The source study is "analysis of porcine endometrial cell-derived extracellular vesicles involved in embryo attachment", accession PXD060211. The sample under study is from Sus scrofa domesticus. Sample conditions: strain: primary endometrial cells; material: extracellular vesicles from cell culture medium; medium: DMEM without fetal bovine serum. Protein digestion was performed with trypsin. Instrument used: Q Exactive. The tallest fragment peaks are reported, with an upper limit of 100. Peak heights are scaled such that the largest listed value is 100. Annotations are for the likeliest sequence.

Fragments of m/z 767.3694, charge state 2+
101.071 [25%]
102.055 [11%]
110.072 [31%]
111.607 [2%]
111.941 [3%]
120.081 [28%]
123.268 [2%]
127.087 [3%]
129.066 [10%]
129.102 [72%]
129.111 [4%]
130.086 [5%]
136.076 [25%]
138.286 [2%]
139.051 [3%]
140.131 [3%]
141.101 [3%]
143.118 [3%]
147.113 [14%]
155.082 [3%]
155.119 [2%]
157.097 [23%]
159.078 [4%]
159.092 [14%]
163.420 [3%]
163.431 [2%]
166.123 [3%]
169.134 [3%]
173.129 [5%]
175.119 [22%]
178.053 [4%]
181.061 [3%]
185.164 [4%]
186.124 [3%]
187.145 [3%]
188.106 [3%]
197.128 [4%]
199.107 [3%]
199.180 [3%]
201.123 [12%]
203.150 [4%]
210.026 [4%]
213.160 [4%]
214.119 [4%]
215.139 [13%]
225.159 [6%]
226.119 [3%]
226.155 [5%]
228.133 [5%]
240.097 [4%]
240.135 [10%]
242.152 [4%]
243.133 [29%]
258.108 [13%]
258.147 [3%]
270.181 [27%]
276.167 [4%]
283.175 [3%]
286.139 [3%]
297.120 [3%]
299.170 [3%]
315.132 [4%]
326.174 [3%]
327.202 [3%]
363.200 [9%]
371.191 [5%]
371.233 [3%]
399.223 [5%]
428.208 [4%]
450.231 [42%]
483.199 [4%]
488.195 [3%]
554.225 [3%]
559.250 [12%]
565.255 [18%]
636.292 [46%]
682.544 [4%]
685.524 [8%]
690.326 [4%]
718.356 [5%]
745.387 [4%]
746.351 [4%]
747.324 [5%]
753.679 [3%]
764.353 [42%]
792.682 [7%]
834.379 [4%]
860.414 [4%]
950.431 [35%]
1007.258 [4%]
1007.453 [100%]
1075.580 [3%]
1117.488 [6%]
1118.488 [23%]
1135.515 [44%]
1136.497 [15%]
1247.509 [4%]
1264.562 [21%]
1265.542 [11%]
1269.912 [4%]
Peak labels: 175.119 (y1) | 276.167 (y2) | 363.200 (y3) | 450.231 (y4) | 565.255 (y5) | 636.292 (y6) | 764.353 (y7) | 950.431 (y8) | 1007.453 (y9) | 1135.515 (y10) | 1264.562 (y11) | 157.097 (b2) | 270.181 (b3) | 399.223 (b4) | 747.324 (y7-NH3) | 1118.488 (y10-NH3) | 559.250 (y10-H2O^2+) | 129.102 (a2) | 185.164 (int(VL-CO)) | 213.160 (int(VL)) | 215.139 (int(LE-CO)) | 240.097 (int(EQ-H2O)) | 243.133 (int(LE)) | 258.108 (int(EQ)) | 297.120 (int(EQG-H2O)) | 315.132 (int(EQG)) | 371.191 (int(LEQ)) | 101.071 (imm(Q)) | 102.055 (imm(E)) | 159.092 (imm(W))
Possible identities: {"GVLEQGWQADSSTR": 0.99}
Elemental formula: C64H100N20O24
Monoisotopic mass: 1532.7219 Da
Precursor mass error: +1.5 ppm
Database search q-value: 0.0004
Order not fixed by the main ion series: G1-V2